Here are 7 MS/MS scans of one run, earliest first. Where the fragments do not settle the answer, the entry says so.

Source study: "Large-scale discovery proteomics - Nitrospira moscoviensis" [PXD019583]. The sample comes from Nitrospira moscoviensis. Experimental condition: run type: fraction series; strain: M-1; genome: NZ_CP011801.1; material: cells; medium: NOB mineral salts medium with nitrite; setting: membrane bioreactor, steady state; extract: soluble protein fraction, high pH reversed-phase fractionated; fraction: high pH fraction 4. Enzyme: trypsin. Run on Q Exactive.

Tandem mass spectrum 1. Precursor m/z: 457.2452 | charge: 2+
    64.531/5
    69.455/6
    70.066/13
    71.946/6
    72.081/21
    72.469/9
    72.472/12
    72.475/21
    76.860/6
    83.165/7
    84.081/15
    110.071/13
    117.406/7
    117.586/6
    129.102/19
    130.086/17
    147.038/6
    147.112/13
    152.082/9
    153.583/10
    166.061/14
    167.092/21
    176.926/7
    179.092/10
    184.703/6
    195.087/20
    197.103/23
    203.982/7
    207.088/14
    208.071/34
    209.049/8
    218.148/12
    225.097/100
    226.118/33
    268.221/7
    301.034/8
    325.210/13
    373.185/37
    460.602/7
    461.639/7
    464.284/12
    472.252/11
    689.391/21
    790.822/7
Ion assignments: 70.066 = P immonium, 72.081 = V immonium, 84.081 = K-17 immonium, 110.071 = H immonium, 129.102 = y1-18, 130.086 = y1-17, 147.112 = y1, 197.103 = a2, 207.088 = b2-18, 218.148 = y2, 225.097 = b2, 373.185 = internal-PQF, 464.284 = y4, 472.252 = internal-PQFV, 689.391 = y6
Ranked matches:
1) SHPQFVAK - 99%
PTMs: none
Molecular formula: C42H64N12O11
Intensity explained: 52%
From protein: Transcription termination/antitermination protein NusA (nusA, A0A0K2GIS2)
Location: 199-206
Observed mass: 912.476 Da

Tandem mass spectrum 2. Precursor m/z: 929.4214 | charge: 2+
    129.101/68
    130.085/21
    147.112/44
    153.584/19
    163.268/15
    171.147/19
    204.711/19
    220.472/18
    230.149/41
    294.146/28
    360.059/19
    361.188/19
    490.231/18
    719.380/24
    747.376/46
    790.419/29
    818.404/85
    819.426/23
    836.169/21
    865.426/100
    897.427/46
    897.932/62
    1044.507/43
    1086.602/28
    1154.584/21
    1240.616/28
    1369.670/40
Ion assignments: 129.101 = y1-18, 130.085 = y1-17, 147.112 = y1, 230.149 = y2-64, 294.146 = y2, 361.188 = y3-64, 490.231 = y4-64, 719.380 = a6, 747.376 = b6, 897.427 = p-64^2, 897.932 = p-64^2+i, 1044.507 = b9, 1369.670 = b12-64
Ranked matches:
1) LREQGYAPEM[Oxidation]IEMM[Oxidation]K - 65%
2) LREQGYAPEMIEM[Oxidation]M[Oxidation]K - 15%
3) LREQGYAPEM[Oxidation]IEM[Oxidation]MK - 10%
Positional isomers that this scan does not fully resolve.
Observed mass: 1856.828 Da

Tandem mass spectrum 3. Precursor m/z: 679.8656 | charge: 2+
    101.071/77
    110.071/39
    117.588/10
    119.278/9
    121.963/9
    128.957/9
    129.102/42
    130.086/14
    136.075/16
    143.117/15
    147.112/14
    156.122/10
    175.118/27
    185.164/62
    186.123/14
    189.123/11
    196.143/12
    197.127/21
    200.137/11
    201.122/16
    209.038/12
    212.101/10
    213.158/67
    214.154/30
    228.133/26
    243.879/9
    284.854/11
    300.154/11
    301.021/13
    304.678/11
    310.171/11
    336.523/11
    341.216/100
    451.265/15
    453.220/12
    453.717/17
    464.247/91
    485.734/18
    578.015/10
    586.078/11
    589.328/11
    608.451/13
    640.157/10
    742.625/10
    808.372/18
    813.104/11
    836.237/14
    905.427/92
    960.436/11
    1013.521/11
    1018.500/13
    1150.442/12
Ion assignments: 101.071 = Q immonium, 129.102 = y1-18, 130.086 = y1-17, 136.075 = Y immonium, 147.112 = y1, 185.164 = a2, 200.137 = internal-VQ-28, 212.101 = internal-NP, 213.158 = b2, 228.133 = internal-VQ, 310.171 = y2, 341.216 = b3, 453.220 = y8^2, 464.247 = y4, 808.372 = y7, 905.427 = y8
Ranked matches:
1) LVQLPETNPGYK - 99%
PTMs: none
Molecular formula: C62H99N15O19
Intensity explained: 57%
From protein: 6-phosphogluconolactonase (NITMOv2_0099, A0A0K2GJN2)
Location: 228-239
Observed mass: 1357.717 Da

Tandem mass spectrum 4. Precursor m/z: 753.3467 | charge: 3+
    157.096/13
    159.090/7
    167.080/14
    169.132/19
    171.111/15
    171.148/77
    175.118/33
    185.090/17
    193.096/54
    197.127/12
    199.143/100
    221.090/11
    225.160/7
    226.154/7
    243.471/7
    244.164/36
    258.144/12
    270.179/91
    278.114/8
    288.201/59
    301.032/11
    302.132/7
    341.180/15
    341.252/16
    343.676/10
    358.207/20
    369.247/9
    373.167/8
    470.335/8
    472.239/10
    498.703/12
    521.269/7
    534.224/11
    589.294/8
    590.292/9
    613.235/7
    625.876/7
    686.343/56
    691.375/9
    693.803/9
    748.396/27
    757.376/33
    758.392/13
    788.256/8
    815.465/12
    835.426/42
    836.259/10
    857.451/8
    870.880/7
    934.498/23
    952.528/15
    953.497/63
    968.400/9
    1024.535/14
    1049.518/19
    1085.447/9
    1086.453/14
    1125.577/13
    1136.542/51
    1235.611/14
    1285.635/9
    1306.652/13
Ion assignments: 175.118 = y1, 193.096 = a2, 221.090 = b2, 258.144 = internal-SIG, 288.201 = y2, 343.676 = y6^2, 589.294 = y5, 686.343 = y6, 757.376 = y7, 870.880 = y16^2, 953.497 = y9, 1024.535 = y10, 1125.577 = y11, 1285.635 = y12
Ranked matches:
1) GYPSIGC[Carbamidomethyl]THC[Carbamidomethyl]TAPVAPGEDLR - 99%
PTMs: carbamidomethylation on C7 and carbamidomethylation on C10
Molecular formula: C95H148N28O32S2
Intensity explained: 30%
From protein: Adenosine 5'-phosphosulfate reductase (cysH, A0A0K2G739)
Location: 201-221
Observed mass: 2257.018 Da
Probable co-eluting peptide: VVAVSDVSGGIYNPK (2+), giving 199.143 = b2, 244.164 = y2, 270.179 = b3, 358.207 = y3, 369.247 = b4, 521.269 = y4, 691.375 = y6, 748.396 = y7, 835.426 = y8, 934.498 = y9, 1049.518 = y10, 1235.611 = y12, 1306.652 = y13

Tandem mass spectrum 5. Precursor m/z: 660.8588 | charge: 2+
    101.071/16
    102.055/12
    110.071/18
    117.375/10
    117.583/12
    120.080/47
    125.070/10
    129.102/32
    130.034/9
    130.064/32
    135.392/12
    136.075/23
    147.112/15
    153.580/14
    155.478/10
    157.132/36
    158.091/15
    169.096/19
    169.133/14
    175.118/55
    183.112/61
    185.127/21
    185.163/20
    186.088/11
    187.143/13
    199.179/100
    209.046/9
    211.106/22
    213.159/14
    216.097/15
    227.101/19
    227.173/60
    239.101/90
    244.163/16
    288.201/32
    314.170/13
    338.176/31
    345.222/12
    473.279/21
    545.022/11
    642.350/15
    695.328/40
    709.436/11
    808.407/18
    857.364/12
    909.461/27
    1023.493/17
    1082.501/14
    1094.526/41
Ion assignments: 102.055 = E immonium, 136.075 = Y immonium, 158.091 = y1-17, 175.118 = y1, 199.179 = a2, 227.173 = b2, 338.176 = y2, 695.328 = y5, 808.407 = y6, 909.461 = y7, 1023.493 = y8, 1094.526 = y9
Ranked matches:
1) LLANTIVEEYR - 99%
PTMs: none
Molecular formula: C59H97N15O19
Intensity explained: 37%
From protein: Phosphoribosylformylglycinamidine synthase subunit PurS (purS, A0A0K2GAV8)
Location: 65-75
Observed mass: 1319.703 Da

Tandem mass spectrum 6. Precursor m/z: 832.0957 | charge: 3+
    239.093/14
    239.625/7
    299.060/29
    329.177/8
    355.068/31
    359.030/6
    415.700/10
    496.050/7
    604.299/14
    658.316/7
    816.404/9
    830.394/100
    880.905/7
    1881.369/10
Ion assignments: 329.177 = b4, 415.700 = y8^2, 604.299 = y6, 830.394 = y8
Ranked matches:
1) AGVTALAITDHDITTAIPEATEAGR - 60%
2) something unlisted - 40%
Observed mass: 2493.265 Da

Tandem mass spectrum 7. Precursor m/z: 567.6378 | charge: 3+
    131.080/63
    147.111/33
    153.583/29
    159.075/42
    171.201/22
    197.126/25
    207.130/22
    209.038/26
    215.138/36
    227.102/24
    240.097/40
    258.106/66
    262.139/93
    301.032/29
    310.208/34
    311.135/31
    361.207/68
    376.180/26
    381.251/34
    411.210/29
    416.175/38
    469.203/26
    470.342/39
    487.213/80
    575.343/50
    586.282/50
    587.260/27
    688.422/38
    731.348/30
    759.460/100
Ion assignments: 131.080 = a2, 147.111 = y1, 159.075 = b2, 197.126 = internal-LT-18, 215.138 = internal-LT, 240.097 = internal-EQ-18, 258.106 = internal-EQ, 262.139 = y2, 361.207 = y3, 416.175 = b4, 469.203 = b5-18, 487.213 = b5, 575.343 = y5, 586.282 = b6, 688.422 = y6, 759.460 = y7
Ranked matches:
1) SAEQAVQEVALTLVDK - 99%
PTMs: none
Molecular formula: C73H125N19O27
Intensity explained: 68%
From protein: TniQ domain-containing protein (NITMOv2_0117, A0A0K2G7H6)
Location: 183-198
Observed mass: 1699.892 Da